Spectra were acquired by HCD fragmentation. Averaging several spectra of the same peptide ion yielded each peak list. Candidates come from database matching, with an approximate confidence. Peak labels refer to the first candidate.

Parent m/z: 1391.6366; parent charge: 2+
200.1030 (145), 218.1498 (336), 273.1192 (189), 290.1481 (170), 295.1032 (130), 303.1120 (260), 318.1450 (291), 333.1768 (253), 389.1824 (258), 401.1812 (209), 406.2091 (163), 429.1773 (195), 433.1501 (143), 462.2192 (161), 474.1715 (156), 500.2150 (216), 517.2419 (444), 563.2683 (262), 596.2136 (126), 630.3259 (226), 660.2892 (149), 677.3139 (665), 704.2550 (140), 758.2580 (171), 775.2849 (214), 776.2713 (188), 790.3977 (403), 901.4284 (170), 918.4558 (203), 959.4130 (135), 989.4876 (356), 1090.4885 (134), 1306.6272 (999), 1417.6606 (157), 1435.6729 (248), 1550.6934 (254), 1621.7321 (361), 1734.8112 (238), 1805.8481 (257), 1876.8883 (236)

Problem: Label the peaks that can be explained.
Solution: 218.15: y2 | 333.18: y3 | 462.22: y4 | 563.27: y5 | 677.31: y6 | 790.40: y7 | 918.46: y8 | 989.49: y9 | 1306.63: y12 | 1435.67: y13 | 1550.69: y14 | 1621.73: y15 | 1734.81: y16 | 1805.85: y17 | 1876.89: y18 | 660.29: y6-NH3 | 901.43: y8-NH3 | 1417.66: y13-H2O | 474.17: b5-NH3 | 704.26: b7-H2O | 775.28: b8-H2O | 776.27: b8-NH3 | 959.41: b10-H2O | 200.10: int(AQ) | 273.12: int(TGN) | 303.11: int(C[Carbamidomethyl]AA) | 318.15: int(PGY) | 389.18: int(PGYA) | 433.15: int(TGNC[Carbamidomethyl]) | 517.24: int(PGYAQ) | 630.33: int(PGYAQI)

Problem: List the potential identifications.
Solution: SMTGNC[Carbamidomethyl]AALAALADEPGYAQINTEDAK, probability 99%

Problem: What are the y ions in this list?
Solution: y2, y3, y4, y5, y6, y7, y8, y9, y12, y13, y14, y15, y16, y17 and y18.

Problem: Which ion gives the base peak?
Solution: That peak, m/z 1306.6272, is y12: the last 12 residues (PGYAQINTEDAK), charge 1+.

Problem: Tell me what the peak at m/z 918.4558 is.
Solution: The peak at m/z 918.4558 is y8: the last 8 residues (QINTEDAK), charge 1+.

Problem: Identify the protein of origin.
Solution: Formate dehydrogenase H (fdhF, P07658), residues 590 to 616.